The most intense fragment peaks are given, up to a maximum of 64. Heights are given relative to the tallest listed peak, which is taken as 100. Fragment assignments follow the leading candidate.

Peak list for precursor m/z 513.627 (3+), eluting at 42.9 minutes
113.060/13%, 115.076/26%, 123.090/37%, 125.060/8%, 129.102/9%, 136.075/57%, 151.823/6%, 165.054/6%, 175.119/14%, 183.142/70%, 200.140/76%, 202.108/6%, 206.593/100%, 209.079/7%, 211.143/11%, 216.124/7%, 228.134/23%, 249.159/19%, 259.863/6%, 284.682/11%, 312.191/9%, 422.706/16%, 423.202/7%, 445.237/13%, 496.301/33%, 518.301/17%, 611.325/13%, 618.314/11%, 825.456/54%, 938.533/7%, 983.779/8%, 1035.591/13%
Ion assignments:
ion	m/z
imm. Y	136.075
y1	175.119
a2	200.140
internal LP	211.143
b2	228.134
internal PIT	312.191
y4	496.301
y9 2+	518.301
y5	611.325
y7	825.456
y8	938.533
y9	1035.591
Peptide candidates:
1. NLYLPITIDHIAR (99%)
PTMs: none
Chemical formula: C71H115N19O19
Theoretical neutral mass: 1537.8617 Da
Share of listed intensity explained: 46%
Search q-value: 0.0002

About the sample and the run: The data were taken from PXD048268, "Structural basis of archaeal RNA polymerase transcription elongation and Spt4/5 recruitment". The specimen is from Pyrococcus furiosus. Experimental condition: material: His-tag affinity eluate from cell lysate; genotype: His-tagged rpoD (RNA polymerase subunit D); treatment: pulldown bait: His-tagged RNA polymerase; time: 12 hours growth; medium: half-strength SME with yeast extract, peptone, pyruvate; setting: 95 °C, anaerobic. The protease used was trypsin. Note that the instrument was Q Exactive HF.